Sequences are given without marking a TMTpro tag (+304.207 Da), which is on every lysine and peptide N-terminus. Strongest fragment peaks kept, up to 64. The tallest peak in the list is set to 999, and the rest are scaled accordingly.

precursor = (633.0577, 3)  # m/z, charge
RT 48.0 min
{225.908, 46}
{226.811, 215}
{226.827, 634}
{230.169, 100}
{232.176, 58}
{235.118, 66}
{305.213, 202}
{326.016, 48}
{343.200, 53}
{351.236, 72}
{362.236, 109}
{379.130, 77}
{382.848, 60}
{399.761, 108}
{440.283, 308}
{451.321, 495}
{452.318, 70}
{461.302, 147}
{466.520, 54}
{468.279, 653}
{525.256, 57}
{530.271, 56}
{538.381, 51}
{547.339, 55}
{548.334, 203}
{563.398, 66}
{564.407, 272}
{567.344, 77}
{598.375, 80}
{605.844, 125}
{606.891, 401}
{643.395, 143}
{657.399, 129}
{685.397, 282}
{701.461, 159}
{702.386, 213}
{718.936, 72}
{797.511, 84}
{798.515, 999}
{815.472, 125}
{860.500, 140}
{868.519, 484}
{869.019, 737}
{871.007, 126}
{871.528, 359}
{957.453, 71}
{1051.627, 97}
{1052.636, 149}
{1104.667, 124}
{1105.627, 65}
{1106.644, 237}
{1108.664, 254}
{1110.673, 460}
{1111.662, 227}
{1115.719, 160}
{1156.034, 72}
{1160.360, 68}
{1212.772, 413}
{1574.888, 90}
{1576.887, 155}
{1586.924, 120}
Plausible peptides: {"GVSHPPINALKR": "98%"}
Molecular formula: C73[13C]14H147N21[15N]4O21; Monoisotopic mass: 1896.1554 Da; Mass error: -2.2 ppm; Taxon: Bdellovibrio bacteriovorus; Order not shown by the fragments: P6-R12
Fragment ions: cleaved tag = 305.213 | b4++ = 343.200 | b1 = 362.236 | b2 = 461.302 | b3 = 548.334 | y8-NH3++ = 598.375 | y8++ = 606.891 | a4 = 657.399 | b4 = 685.397 | y10++ = 718.936 | y7 = 1115.719 | y8 = 1212.772

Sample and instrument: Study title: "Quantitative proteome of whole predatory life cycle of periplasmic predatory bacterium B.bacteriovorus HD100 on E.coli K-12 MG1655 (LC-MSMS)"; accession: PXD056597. Sampled organism(s): Bdellovibrio bacteriovorus HD100. Experimental condition: strain: HD100 and K-12 MG1655; material: cell pellet; genotype: wild type; medium: Ca/HEPES buffer. Proteolysis: trypsin. Instrument of acquisition: Orbitrap Fusion Lumos.